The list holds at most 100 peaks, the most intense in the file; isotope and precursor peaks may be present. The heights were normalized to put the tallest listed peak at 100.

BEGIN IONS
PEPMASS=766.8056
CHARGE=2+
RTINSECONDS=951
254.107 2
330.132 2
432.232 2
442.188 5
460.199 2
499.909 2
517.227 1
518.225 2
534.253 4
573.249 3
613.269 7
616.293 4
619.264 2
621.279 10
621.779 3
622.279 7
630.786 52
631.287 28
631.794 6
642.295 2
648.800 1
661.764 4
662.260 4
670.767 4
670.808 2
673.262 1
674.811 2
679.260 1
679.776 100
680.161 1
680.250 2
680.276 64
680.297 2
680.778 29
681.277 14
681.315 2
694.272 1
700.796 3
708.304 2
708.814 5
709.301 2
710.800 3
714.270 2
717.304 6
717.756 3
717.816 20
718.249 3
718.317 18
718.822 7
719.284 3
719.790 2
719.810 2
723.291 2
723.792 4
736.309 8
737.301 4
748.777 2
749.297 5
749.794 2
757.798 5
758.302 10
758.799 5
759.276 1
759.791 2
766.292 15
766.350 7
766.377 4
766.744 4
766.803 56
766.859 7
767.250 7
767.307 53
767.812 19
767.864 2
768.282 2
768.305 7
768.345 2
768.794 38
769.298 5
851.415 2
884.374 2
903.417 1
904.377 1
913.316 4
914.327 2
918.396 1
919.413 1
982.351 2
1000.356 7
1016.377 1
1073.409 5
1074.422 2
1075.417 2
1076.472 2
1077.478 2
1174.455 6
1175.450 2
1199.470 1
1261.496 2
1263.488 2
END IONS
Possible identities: {"SSPSTGS[Phospho]LDSGNESK": "firm, 99%"}
PTMs: phosphorylation on S7; Molecular formula: C56H94N17O31P; Precursor error: -4.7 ppm; Explained intensity: 70%; Source protein: Arf-GAP with coiled-coil, ANK repeat and PH domain-containing protein 2 (ACAP2, Q15057); Taxon: Homo sapiens; Observed mass: 1531.597 Da; Stretches of unproven order: S7-L8, G11-K15
Ion assignments:
b5-H2O	442.19
b5	460.20
b6	517.23
y5	534.25
y6	621.28
y6 13C	622.28
y13-H3PO4(2+)	630.79
y13-H3PO4(2+) 13C	631.29
y13-H3PO4(2+) 13C2	631.79
y13-H2O(2+)	670.77
y13(2+)	679.78
y13(2+) 13C	680.28
y13(2+) 13C2	680.78
y13(2+) 13C3	681.28
prec-H3PO4(2+)	717.82
prec-H3PO4(2+) 13C	718.32
prec-H3PO4(2+) 13C2	718.82
y7-NH3	719.28
y14(2+)	723.29
y7	736.31
prec-H2O(2+)	757.80
prec-NH3(2+)	758.30
prec-NH3(2+) 13C	758.80
prec(2+)	766.80
prec(2+) 13C	767.31
prec(2+) 13C2	767.81
y9-H3PO4	918.40
y9	1016.38
y10	1073.41
y10 13C	1074.42
y10 13C2	1075.42
y11-H3PO4	1076.47
y11-H3PO4 13C	1077.48
y11	1174.46
y11 13C	1175.45
y12	1261.50

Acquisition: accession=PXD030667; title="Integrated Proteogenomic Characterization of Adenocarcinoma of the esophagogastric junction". The analysed material came from Homo sapiens. Proteins were cut into peptides with trypsin. Spectrometer: autoflex.